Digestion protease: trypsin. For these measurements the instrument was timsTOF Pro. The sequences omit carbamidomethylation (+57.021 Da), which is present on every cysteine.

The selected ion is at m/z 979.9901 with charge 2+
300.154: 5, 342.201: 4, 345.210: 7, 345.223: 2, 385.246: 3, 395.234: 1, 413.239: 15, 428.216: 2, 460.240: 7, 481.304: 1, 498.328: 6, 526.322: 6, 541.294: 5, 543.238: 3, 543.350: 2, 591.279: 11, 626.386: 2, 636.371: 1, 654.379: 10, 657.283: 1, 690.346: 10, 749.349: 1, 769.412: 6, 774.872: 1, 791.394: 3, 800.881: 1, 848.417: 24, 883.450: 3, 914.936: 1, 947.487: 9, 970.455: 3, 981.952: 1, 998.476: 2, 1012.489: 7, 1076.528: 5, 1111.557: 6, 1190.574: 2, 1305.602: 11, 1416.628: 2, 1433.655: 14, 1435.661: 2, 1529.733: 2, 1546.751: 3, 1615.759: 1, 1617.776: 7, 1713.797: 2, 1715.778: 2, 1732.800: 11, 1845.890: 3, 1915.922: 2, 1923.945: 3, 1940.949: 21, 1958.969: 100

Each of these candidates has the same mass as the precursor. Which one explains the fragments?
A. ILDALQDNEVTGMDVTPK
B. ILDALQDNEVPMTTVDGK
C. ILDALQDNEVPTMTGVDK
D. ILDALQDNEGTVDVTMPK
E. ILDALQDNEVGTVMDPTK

Best fit: E
Ion matches (b and y): 20 for A, 18 for B, 18 for C, 17 for D and 23 for E.

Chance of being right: 0.99
Peak labels:
m/z 1958.969: parent+
m/z 848.417: y(8)+
m/z 413.239: b(4)+
m/z 1433.655: y(13)+
m/z 1305.602: y(12)+
m/z 591.279: y(5)+
m/z 1732.800: y(16)+
m/z 654.379: b(6)+
m/z 690.346: y(6)+
m/z 947.487: y(9)+
m/z 1617.776: y(15)+
m/z 345.210: y(3)+
m/z 460.240: y(4)+
m/z 1012.489: b(9)+
m/z 1111.557: b(10)+
m/z 769.412: b(7)+
m/z 498.328: a(5)+
m/z 526.322: b(5)+
m/z 1076.528: y(10)+
m/z 300.154: internal LDA
m/z 342.201: b(3)+
m/z 791.394: y(7)+
m/z 1845.890: y(17)+
m/z 1546.751: y(14)+
m/z 883.450: b(8)+
m/z 385.246: a(4)+
m/z 1416.628: y(13)-NH3+
m/z 1715.778: y(16)-NH3+
m/z 626.386: a(6)+
m/z 1190.574: y(11)+
m/z 428.216: internal DALQ
m/z 636.371: b(6)-H2O+
m/z 800.881: y(15)-NH3++
m/z 914.936: y(17)-NH3++
m/z 395.234: b(4)-H2O+